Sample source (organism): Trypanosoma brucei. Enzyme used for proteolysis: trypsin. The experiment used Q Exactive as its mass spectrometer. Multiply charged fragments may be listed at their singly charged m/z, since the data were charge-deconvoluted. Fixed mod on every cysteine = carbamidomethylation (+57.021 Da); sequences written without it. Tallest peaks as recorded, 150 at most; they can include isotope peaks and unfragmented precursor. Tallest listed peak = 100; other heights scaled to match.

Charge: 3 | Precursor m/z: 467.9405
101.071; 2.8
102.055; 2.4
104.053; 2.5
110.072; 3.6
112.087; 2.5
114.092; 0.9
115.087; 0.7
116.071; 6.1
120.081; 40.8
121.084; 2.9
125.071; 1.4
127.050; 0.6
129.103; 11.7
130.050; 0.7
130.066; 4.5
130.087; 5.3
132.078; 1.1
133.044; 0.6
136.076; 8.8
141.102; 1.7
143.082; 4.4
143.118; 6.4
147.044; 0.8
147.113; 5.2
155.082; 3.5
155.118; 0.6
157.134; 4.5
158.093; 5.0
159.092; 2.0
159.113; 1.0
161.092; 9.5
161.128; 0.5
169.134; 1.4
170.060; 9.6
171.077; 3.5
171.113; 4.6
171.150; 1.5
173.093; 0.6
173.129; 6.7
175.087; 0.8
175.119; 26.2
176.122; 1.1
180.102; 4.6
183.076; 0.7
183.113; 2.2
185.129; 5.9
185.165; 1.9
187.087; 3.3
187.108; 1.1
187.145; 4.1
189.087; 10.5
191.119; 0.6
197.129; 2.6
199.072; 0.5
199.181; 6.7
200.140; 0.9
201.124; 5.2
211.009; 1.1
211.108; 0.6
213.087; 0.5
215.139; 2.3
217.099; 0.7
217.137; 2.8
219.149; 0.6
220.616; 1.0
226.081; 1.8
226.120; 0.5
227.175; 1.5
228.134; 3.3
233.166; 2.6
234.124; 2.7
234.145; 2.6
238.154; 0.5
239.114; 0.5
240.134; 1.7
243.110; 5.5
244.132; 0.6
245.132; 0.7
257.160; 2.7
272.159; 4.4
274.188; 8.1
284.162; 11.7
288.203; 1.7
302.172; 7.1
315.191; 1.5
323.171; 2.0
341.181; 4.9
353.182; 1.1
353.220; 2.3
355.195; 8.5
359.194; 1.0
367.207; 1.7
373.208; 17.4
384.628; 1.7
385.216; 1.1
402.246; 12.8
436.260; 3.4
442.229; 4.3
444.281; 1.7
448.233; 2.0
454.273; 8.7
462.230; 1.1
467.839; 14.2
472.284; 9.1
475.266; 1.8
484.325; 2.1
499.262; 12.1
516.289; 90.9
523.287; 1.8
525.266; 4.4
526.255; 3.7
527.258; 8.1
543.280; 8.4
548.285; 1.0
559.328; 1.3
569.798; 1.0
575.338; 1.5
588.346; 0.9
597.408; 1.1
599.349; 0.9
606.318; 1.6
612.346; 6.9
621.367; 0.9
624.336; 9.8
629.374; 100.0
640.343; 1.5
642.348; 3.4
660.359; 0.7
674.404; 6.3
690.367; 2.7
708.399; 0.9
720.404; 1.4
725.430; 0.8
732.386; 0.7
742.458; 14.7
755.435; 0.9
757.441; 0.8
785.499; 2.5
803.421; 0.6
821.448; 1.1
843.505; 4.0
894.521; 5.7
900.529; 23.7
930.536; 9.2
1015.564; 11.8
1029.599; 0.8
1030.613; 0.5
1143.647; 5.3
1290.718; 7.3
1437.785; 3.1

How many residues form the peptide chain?
The peptide is 13 residues long.

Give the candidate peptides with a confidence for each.
TSIAVSTIINQVR
Estimated confidence: confident, 99%
Other candidates: none found

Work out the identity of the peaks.
mz,ion
101.07,imm(Q)
112.09,imm(R-17)
143.12,int. AV-28
157.13,int. IA-28
158.09,y1-17
159.11,int. VS-28
161.09,a2
171.08,b2-18
171.11,int. AV
173.13,int. SI-28
175.12,y1
176.12,y1 M+1
183.11,int. SI-18
185.13,int. IA
187.11,int. VS
187.15,int. TI-28
189.09,b2
197.13,int. TI-18
199.18,int. II-28
200.14,int. IN-28
201.12,int. SI
215.14,int. TI
227.18,int. II
228.13,int. IN
243.11,int. NQ
257.16,y2-17
272.16,int. SIA
274.19,y2
284.16,b3-18
302.17,b3
315.19,y5^2+
355.20,b4-18
359.19,int. AVST
373.21,b4
385.22,y3-17
402.25,y3
499.26,y4-17
516.29,y4
612.35,y5-17
629.37,y5
642.35,b7-18
660.36,b7
725.43,y6-17
742.46,y6
755.44,b8-18
843.51,y7
930.54,y8
1029.60,y9

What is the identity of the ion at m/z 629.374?
m/z 629.374 is assigned as y5, that is, the last 5 residues (INQVR), charge 1+.